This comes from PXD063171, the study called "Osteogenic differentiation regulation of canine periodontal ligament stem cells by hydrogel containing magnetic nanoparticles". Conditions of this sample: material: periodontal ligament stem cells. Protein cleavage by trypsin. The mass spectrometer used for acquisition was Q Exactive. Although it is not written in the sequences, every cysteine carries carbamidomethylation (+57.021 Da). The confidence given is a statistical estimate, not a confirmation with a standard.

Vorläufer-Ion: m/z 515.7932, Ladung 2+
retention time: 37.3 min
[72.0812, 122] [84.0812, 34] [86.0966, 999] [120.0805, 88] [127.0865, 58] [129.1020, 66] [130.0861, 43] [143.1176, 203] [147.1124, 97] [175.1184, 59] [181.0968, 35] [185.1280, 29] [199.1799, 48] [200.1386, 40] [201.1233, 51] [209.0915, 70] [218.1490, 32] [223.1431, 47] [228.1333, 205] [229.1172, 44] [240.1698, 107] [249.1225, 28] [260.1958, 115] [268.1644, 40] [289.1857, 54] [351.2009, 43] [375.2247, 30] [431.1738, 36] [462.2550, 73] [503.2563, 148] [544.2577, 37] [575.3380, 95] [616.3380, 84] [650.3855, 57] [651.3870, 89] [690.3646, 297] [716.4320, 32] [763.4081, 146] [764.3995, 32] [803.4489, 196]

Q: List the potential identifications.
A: GGLLDLSDLK - near certain, 99%

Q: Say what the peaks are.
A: 84.0812: Imm-K-NH3 | 86.0966: Imm-L/I | 129.1020: y1-H2O | 130.0861: y1-NH3 | 147.1124: y1 | 200.1386: a3 | 201.1233: internal LS | 228.1333: b3 | 229.1172: internal LD | 260.1958: y2 | 375.2247: y3 | 431.1738: internal DLSD | 462.2550: y4 | 575.3380: y5 | 690.3646: y6 | 803.4489: y7

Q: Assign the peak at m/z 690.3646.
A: It is y6 at m/z 690.3646: the last 6 residues (DLSDLK), charge 1+.

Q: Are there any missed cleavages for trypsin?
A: There are none.

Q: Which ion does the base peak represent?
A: Peak at m/z 86.0966, assigned Imm-L/I: the immonium ion of leucine or isoleucine.